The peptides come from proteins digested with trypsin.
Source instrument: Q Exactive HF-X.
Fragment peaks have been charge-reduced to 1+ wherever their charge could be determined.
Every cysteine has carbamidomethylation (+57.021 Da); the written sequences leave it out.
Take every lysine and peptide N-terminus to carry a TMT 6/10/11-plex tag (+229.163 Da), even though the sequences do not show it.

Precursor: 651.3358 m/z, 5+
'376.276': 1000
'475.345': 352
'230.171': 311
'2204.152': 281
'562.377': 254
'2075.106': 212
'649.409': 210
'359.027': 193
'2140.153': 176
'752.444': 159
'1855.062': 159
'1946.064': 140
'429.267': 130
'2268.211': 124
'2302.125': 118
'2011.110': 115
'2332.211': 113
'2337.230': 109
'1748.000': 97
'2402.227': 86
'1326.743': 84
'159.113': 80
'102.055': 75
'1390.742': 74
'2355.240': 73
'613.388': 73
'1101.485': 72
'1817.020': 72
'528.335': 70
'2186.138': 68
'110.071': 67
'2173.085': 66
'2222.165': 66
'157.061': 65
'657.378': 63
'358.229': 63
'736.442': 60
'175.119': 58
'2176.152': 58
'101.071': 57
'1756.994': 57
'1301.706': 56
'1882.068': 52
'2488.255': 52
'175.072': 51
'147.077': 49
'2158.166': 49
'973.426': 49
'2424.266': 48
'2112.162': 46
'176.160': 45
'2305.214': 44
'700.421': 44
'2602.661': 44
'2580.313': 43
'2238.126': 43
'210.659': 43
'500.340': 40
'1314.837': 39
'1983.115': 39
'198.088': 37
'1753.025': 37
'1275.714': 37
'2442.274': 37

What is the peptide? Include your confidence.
{"QAVEM(ox)KNDKS(ph)EEEQSSSSVK": "98%"}

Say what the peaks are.
376.28 y1+ | 475.35 y2+ | 230.17 whole tag | 2204.15 b13-H3PO4+ | 562.38 y3+ | 2075.11 b12-H3PO4+ | 649.41 y4+ | 1946.06 b11-H3PO4+ | 429.27 b2+ | 2302.13 b13+ | 2332.21 b14-H3PO4+ | 1748.00 b9+ | 1326.74 b8-CH4SO+ | 102.06 Imm-E | 1390.74 b8+ | 1817.02 b10-H3PO4+ | 528.34 b3+ | 2173.09 b12+ | 157.06 int. SS-H2O | 657.38 b4+ | 358.23 b1+ | 736.44 y5+ | 101.07 Imm-Q | 175.07 int. SS | 147.08 int. SS-CO | 2238.13 b13-CH4SO+ | 500.34 a3+ | 1275.71 b7+

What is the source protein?
Heterogeneous nuclear ribonucleoproteins C1/C2 (HNRNPC, P07910), residues 224 to 243.

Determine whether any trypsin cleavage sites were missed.
The chain stayed uncut after K6 and K9, which makes 2.

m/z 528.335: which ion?
The peak at m/z 528.335 is b3+: the first 3 residues (QAV), charge 1+.

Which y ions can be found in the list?
y1, y2, y3, y4 and y5.